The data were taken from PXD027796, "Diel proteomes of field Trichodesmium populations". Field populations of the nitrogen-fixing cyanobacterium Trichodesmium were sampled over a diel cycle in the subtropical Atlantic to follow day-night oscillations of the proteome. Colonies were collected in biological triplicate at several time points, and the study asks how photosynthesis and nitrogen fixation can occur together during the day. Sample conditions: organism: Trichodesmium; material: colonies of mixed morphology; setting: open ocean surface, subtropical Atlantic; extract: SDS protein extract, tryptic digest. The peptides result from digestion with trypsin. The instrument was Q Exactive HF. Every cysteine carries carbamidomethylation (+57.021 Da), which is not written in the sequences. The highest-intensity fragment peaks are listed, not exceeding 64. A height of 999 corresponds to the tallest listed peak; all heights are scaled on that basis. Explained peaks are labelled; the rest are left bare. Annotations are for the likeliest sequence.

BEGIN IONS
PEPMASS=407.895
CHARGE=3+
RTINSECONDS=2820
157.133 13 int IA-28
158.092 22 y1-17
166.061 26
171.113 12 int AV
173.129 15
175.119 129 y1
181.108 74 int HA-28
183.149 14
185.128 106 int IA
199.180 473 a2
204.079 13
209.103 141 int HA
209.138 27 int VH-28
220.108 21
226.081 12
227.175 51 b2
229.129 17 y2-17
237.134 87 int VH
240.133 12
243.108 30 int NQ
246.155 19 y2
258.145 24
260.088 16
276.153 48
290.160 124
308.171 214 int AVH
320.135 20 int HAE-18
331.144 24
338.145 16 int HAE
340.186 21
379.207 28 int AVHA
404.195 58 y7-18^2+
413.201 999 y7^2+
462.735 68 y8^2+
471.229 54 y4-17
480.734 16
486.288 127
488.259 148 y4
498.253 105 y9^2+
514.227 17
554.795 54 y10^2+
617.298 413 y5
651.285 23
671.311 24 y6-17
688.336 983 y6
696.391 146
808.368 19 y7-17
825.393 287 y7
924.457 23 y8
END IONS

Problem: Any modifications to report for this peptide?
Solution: No reportable modification.

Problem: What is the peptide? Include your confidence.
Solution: LIAVHAENQAR
ID confidence: 99%

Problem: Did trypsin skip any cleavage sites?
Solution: There are none.

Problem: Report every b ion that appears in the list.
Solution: b2.